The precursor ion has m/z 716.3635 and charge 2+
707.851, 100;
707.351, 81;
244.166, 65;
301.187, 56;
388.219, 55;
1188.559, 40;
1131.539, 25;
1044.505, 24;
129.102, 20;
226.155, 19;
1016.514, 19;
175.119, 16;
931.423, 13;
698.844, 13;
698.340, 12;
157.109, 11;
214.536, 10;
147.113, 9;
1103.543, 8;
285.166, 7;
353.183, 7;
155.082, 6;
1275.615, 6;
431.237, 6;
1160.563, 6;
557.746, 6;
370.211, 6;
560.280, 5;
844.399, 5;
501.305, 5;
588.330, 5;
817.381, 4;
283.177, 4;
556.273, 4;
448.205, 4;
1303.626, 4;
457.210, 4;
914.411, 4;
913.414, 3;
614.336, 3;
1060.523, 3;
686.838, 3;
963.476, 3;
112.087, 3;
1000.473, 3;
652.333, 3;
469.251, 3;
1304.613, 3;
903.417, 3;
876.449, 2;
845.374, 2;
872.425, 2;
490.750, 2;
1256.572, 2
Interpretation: RGAPSSSGGSSISGPK
Reliability: 0.99
Modifications: none | Calculated monoisotopic mass: 1430.7114 Da | Precursor error: +0.8 ppm | Explained intensity: 82% | Protein: Serine/threonine-protein kinase DCLK2 (Dclk2, Q6PGN3) | Location: 25-40 | Taxon: Mus musculus | Neutral mass: 1430.712 Da | Order not fixed by the main ion series: G2-A3, P4-S5, S7-S10
Identified fragments:
mz,ion
112.087,immonium R-NH3
129.102,y1-H2O
147.113,y1
155.082,int(GP)
226.155,y2-H2O
244.166,y2
283.177,y3-H2O
285.166,b3
301.187,y3
370.211,y4-H2O
388.219,y4
457.210,b11-H2O++
469.251,b5
501.305,y5
588.330,y6
707.351,precursor-H2O++
707.851,precursor-NH3++
844.399,b10
876.449,y10
913.414,b11-H2O
914.411,b11-H2O isotope
931.423,b11
963.476,y11
1016.514,a12
1044.505,b12
1103.543,a13
1131.539,b13
1160.563,a14
1188.559,b14
1275.615,y15

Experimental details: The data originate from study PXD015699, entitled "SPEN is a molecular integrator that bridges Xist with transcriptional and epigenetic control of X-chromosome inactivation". Species: Mus musculus. Proteins were subjected to digestion with trypsin. Mass spectrometer: Q Exactive HF-X. Fragmentation method: HCD.